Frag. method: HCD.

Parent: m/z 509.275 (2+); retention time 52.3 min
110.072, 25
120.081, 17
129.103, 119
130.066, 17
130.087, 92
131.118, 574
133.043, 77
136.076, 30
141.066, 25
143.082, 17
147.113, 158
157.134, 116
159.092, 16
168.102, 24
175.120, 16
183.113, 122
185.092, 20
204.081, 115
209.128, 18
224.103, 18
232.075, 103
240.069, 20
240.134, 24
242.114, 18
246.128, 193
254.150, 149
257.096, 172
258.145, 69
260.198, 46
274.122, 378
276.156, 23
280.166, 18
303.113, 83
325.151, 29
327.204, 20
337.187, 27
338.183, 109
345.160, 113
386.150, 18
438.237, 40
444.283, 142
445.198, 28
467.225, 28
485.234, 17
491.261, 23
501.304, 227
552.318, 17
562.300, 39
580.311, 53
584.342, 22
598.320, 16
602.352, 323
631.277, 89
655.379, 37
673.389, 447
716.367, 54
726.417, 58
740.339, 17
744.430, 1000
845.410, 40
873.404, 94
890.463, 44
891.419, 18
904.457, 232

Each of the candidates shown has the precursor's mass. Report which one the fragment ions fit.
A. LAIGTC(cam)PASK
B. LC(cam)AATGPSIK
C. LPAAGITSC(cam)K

Option B.

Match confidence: secure, 99%
What each peak is:
- 129.103: y1-H2O+
- 130.087: y1-NH3+
- 133.043: immonium C(cam)
- 143.082: internal AA
- 147.113: y1+
- 185.092: internal PS
- 204.081: internal C(cam)A-CO
- 224.103: internal GPS-H2O
- 232.075: internal C(cam)A
- 242.114: internal GPS
- 246.128: a2+
- 260.198: y2+
- 274.122: b2+
- 303.113: internal C(cam)AA
- 345.160: b3+
- 444.283: y4+
- 501.304: y5+
- 584.342: y6-H2O+
- 602.352: y6+
- 655.379: y7-H2O+
- 673.389: y7+
- 726.417: y8-H2O+
- 740.339: b8-H2O+
- 744.430: y8+
- 904.457: y9+